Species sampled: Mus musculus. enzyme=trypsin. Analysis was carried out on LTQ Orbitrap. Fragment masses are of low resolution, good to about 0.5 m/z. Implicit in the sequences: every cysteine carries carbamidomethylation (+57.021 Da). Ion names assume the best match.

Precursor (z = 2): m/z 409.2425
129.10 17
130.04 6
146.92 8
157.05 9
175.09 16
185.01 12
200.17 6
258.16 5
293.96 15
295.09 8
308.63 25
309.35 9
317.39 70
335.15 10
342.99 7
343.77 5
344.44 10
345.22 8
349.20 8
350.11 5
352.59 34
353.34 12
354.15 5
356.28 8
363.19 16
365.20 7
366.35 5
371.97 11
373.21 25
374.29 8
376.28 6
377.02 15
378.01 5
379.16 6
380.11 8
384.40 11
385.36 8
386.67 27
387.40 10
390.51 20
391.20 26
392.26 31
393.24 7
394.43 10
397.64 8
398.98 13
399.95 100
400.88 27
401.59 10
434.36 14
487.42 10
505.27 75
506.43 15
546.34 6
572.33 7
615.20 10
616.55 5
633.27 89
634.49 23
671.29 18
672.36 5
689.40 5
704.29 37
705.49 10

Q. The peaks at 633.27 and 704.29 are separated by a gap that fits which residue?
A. The residue matching the gap of 71.02 is alanine (A), residue mass 71.04.

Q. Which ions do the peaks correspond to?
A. 146.92 (y1 +K) | 363.19 (y3 +SE) | 505.27 (y5 +AA) | 633.27 (y6 +K) | 317.39 (y6^2) | 704.29 (y7 +A) | 352.59 (y7^2) | 185.01 (b2 +IA) | 671.29 (b7) | 129.10 (y1-18) | 258.16 (y2-18) | 157.05 (a2) | 399.95 (p-18^2) | 506.43 (y5 M+1) | 672.36 (b7 M+1) | 705.49 (y7 M+1)

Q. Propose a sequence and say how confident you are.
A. IAKAASEK (99%)

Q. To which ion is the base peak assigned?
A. The ion p-18^2 accounts for m/z 399.95: the whole peptide after loss of water.